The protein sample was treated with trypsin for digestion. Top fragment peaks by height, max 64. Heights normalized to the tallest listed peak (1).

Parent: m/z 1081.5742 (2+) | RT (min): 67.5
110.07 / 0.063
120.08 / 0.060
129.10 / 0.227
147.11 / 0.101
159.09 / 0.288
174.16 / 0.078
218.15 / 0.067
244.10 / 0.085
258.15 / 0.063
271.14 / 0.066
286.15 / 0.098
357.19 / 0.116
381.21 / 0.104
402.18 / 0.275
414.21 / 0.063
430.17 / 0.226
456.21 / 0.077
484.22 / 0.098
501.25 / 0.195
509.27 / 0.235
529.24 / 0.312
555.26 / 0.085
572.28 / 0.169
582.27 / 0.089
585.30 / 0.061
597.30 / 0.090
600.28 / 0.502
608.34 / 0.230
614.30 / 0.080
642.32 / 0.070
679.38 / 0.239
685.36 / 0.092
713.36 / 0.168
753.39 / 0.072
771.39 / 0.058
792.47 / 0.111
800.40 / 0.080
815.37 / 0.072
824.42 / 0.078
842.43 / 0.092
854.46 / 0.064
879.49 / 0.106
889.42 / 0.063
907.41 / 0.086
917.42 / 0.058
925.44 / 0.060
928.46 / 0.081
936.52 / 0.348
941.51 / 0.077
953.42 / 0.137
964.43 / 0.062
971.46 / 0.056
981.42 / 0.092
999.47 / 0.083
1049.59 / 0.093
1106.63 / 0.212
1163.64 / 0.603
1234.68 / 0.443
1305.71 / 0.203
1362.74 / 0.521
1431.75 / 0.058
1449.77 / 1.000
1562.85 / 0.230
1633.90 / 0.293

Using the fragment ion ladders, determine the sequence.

Neutral mass 2161.134 Da (precursor m/z 1081.5742, 2+).

We read the y series from the C-terminus, starting from water plus a proton (19.018):
y1 147.11: +128.09 = K
y2 218.15: +71.04 = A
y3 381.21: +163.06 = Y
y4 509.27: +128.06 = Q
y5 608.34: +99.07 = V
y6 679.38: +71.04 = A
y7 792.47: +113.09 = L/I
y8 879.49: +87.02 = S
y9 936.52: +57.03 = G
y10 1049.59: +113.07 = L/I
y11 1106.63: +57.04 = G
y12 1163.64: +57.01 = G
y13 1234.68: +71.04 = A
y14 1305.71: +71.03 = A
y15 1362.74: +57.03 = G
y16 1449.77: +87.03 = S
y17 1562.85: +113.08 = L/I
y18 1633.90: +71.05 = A
Going from the last y ion to the whole peptide (MH+): 528.24 = residues left unassigned

Take a proton (1.007) as the start and read the b series from the N-terminus:
b ion 430.17: +429.16 = residues left unassigned
b ion 529.24: +99.07 = V
b ion 600.28: +71.04 = A
b ion 713.36: +113.08 = L/I
b ion 800.40: +87.04 = S
b ion 928.46: +128.06 = a gap consistent with Q, or A + G

From these steps alone: {429.16}VALSGAAGGLGSLAVQYAK. L = Leu or Ile.

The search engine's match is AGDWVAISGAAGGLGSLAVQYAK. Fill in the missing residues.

AGDW weighs 429.165, for the gap of 429.16.
Whole peptide: calculated 2161.117 Da, measured 2161.134.

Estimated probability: 0.90
Fragment matches: 147.11 y1, 159.09 Imm-W, 218.15 y2, 286.15 internal WV, 357.19 internal WVA, 381.21 y3, 430.17 b4, 501.25 a5, 509.27 y4, 529.24 b5, 572.28 a6, 582.27 b6-18, 600.28 b6, 608.34 y5, 679.38 y6, 685.36 a7, 713.36 b7, 792.47 y7, 800.40 b8, 879.49 y8, 928.46 b10, 936.52 y9, 1049.59 y10, 1106.63 y11, 1163.64 y12, 1234.68 y13, 1305.71 y14, 1362.74 y15, 1431.75 y16-18, 1449.77 y16, 1562.85 y17, 1633.90 y18